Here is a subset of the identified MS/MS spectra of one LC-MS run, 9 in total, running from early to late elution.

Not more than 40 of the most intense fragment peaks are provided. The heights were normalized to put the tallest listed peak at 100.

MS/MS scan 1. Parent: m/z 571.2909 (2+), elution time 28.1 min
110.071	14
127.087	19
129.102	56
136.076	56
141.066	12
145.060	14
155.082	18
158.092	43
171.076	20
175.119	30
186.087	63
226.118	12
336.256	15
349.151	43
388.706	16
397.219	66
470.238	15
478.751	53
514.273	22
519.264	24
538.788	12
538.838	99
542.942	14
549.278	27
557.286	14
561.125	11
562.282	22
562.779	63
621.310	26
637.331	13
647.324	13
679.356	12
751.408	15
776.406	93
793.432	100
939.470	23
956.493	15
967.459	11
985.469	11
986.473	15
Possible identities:
#1 NAYPYTRTR | 98%
Calculated mass: 1140.5676 Da | Share of listed intensity explained: 61%
Fragment assignments:
- y1, 175.119
- y6, 793.432
- y6^2+, 397.219
- y7, 956.493
- y7^2+, 478.751
- y8^2+, 514.273
- b2, 186.087
- b3, 349.151
- b8, 967.459
- y5-17, 679.356
- y6-17, 776.406
- y6-17^2+, 388.706
- y7-17, 939.470
- y7-17^2+, 470.238
- a2, 158.092
- prec-18^2+, 562.282
- prec-17^2+, 562.779
- imm(Y), 136.076

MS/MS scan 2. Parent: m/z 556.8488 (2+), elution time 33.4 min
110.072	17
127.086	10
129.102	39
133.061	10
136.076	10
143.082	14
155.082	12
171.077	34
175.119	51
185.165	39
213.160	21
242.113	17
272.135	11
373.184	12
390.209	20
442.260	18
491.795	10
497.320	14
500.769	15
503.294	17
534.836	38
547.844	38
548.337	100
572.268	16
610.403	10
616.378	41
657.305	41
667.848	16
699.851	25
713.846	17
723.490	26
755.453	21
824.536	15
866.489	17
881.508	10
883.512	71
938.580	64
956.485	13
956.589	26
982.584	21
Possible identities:
#1 IVQRIITNR | 99%
Calculated mass: 1111.6826 Da | Share of listed intensity explained: 61% | Protein: Ethanolamine-phosphate cytidylyltransferase (PCYT2, Q99447)
Fragment assignments:
- y1, 175.119
- y3, 390.209
- y4, 503.294
- y5, 616.378
- b2, 213.160
- b4, 497.320
- b5, 610.403
- b6, 723.490
- b7, 824.536
- b8, 938.580
- y2-17, 272.135
- y3-17, 373.184
- y6-17, 755.453
- y7-17, 883.512
- y7-17^2+, 442.260
- y8-17, 982.584
- y8-17^2+, 491.795
- a2, 185.165
- prec-18^2+, 547.844
- prec-17^2+, 548.337

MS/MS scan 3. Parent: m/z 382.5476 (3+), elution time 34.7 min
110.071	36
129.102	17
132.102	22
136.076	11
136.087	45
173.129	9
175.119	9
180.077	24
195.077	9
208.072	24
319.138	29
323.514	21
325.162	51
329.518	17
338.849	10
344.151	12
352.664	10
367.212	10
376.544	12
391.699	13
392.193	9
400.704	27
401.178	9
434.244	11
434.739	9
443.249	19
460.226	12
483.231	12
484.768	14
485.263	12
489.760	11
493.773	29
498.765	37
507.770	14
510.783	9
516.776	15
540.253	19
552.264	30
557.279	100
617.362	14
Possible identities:
#1 ERDKDRLTL | 99%
Calculated mass: 1144.6200 Da | Share of listed intensity explained: 20% | Protein: Rho guanine nucleotide exchange factor 12 (ARHGEF12, Q9NZN5)
Fragment assignments:
- y1, 132.102
- y5, 617.362
- b3, 401.178
- b6^2+, 400.704
- b8^2+, 507.770
- b6-18^2+, 391.699
- b6-17^2+, 392.193
- b8-18^2+, 498.765
- prec-18^3+, 376.544

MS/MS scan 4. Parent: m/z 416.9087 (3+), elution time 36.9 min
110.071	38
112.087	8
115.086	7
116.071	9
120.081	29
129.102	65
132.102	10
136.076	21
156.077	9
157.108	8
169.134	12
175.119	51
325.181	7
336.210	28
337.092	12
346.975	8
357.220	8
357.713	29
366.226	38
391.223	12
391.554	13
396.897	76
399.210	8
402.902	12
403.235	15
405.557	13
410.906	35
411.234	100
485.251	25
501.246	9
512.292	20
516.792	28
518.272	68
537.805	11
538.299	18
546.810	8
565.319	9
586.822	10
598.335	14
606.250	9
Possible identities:
#1 RVFDMIRRR | 90%
Calculated mass: 1247.7033 Da | Share of listed intensity explained: 45% | Protein: Eukaryotic initiation factor 4A-III (EIF4A3, P38919)
Fragment assignments:
- y1, 175.119
- y5^2+, 366.226
- y8^2+, 546.810
- b4, 518.272
- b8^2+, 537.805
- y1-18, 157.108
- y5-17^2+, 357.713
- y8-17^2+, 538.299
- b2-17^2+, 120.081
- b4-17, 501.246
- prec-18^3+, 410.906
- prec-17^3+, 411.234
- imm(R-17), 112.087

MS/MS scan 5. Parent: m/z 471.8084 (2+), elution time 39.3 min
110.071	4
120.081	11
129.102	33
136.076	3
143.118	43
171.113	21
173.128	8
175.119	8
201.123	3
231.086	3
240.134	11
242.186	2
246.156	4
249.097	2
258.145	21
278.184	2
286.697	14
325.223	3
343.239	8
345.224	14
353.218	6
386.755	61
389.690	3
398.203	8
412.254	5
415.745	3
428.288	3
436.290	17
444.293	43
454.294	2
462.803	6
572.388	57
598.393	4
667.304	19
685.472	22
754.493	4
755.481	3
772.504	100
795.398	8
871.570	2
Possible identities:
#1 AVSLKVVAR | 99%
Calculated mass: 941.6022 Da | Share of listed intensity explained: 82%
Fragment assignments:
- y1, 175.119
- y2, 246.156
- y3, 345.224
- y4, 444.293
- y5, 572.388
- y5^2+, 286.697
- y6, 685.472
- y6^2+, 343.239
- y7, 772.504
- y7^2+, 386.755
- y8, 871.570
- y8^2+, 436.290
- b2, 171.113
- b3, 258.145
- b6, 598.393
- y5-17^2+, 278.184
- y7-18, 754.493
- y7-17, 755.481
- b3-18, 240.134
- b4-18, 353.218
- a2, 143.118
- prec-18^2+, 462.803
- int SL-28, 173.128
- int SL, 201.123
- int LK, 242.186
- int VSLK, 428.288

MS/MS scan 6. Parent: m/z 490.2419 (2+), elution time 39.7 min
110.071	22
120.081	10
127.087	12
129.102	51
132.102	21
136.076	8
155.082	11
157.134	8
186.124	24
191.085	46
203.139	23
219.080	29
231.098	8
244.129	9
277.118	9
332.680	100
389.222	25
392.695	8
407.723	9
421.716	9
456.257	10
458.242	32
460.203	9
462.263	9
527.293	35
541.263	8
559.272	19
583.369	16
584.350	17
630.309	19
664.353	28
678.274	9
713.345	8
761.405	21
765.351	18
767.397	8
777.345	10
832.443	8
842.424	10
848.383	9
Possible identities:
#1 M(+15.99)ASEDKVAL | 99%
Calculated mass: 978.4692 Da | Share of listed intensity explained: 33% | Protein: FYVE, RhoGEF and PH domain-containing protein 5 (FGD5, Q6ZNL6)
Fragment assignments:
- y1, 132.102
- y2, 203.139
- y7, 761.405
- y8, 832.443
- b2, 219.080
- b6, 678.274
- b7, 777.345
- b8, 848.383
- y8-18^2+, 407.723
- b2-64, 155.082
- b7-64, 713.345
- a2, 191.085
- prec-64^2+, 458.242
- int SEDK, 460.203

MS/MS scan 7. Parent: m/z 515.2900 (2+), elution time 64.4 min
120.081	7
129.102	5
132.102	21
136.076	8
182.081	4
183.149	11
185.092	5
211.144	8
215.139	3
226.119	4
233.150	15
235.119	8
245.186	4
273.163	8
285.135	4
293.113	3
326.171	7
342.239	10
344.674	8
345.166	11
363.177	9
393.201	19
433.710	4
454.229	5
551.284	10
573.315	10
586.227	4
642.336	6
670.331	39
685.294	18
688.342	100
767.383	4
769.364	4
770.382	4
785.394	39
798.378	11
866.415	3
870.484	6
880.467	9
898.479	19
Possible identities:
#1 HPQPIDPLL | 85%
#2 another sequence or form | 15%
Calculated mass: 1028.5655 Da | Share of listed intensity explained: 76%
Fragment assignments:
- y1, 132.102
- y2, 245.186
- y3, 342.239
- b2, 235.119
- b3, 363.177
- b5, 573.315
- b6, 688.342
- b6^2+, 344.674
- b7, 785.394
- b7^2+, 393.201
- b8, 898.479
- b3-18, 345.166
- b6-18, 670.331
- b7-18, 767.383
- b8-18, 880.467
- a8, 870.484
- int PI-28, 183.149
- int PI, 211.144
- int PQ, 226.119
- int PID, 326.171
- int QPID, 454.229
- int PQPID, 551.284

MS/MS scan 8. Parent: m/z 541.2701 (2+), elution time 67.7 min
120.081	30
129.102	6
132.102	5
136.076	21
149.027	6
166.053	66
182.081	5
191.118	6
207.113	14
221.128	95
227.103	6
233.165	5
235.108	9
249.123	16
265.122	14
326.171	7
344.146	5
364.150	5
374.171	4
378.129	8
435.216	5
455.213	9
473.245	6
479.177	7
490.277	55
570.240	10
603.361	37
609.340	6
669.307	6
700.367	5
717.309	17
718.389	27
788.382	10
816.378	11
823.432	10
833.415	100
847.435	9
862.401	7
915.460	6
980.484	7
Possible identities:
#1 TFDDLPARF | 99%
Calculated mass: 1080.5240 Da | Share of listed intensity explained: 59% | Protein: E3 ubiquitin-protein ligase RNF13 (RNF13, O43567)
Fragment assignments:
- y4, 490.277
- y5, 603.361
- y6, 718.389
- y7, 833.415
- y8, 980.484
- b2, 249.123
- b3, 364.150
- b4, 479.177
- a2, 221.128
- int DLP, 326.171
- int DDL, 344.146
- int FDD, 378.129
- imm(F), 120.081

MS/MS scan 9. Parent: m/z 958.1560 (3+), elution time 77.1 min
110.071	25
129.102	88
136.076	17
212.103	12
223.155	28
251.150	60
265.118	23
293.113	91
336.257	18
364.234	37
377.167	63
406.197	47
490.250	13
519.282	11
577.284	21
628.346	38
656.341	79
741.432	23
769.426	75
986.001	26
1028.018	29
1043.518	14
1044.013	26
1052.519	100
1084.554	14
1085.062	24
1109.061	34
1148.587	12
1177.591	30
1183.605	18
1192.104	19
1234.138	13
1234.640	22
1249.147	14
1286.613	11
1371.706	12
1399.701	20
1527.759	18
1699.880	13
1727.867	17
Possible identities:
#1 YEILHLPNLTEEQRNGFIQSLKDD | 90%
Calculated mass: 2871.4403 Da | Share of listed intensity explained: 80% | Protein: Immunoglobulin G-binding protein A (spa, P38507)
Fragment assignments:
- y3, 377.167
- y4, 490.250
- y5, 577.284
- y18^2+, 1052.519
- y19^2+, 1109.061
- y20^2+, 1177.591
- y21^2+, 1234.138
- b2, 293.113
- b3, 406.197
- b4, 519.282
- b5, 656.341
- b6, 769.426
- b17^2+, 1028.018
- b18^2+, 1084.554
- b19^2+, 1148.587
- b20^2+, 1192.104
- y18-18^2+, 1043.518
- y18-17^2+, 1044.013
- a2, 265.118
- a5, 628.346
- a6, 741.432
- int PN, 212.103
- int LH-28, 223.155
- int LH, 251.150
- int ILH, 364.234
- imm(H), 110.071
- imm(Y), 136.076
- b18^2+ isotope, 1085.062
- y21^2+ isotope, 1234.640

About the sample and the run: Biological source: Homo sapiens. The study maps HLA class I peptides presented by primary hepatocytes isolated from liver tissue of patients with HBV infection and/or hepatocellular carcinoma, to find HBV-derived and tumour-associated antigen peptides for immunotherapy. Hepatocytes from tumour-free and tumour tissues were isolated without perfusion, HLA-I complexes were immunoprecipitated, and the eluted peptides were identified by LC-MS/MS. HLA-I immunoprecipitation from isolated hepatocytes; peptides eluted with 0.15% TFA, 10 kDa filtered, C18/HLB desalted; nanoLC (50 cm C18, 2 h gradient) on Orbitrap Fusion Lumos, positive mode, DDA with HCD fragmentation. Sample details: extract: HLA-I bound peptides (immunoprecipitation). No protease step here; the peptides were measured undigested. Mass spectrometer Orbitrap Fusion Lumos, fragmentation HCD.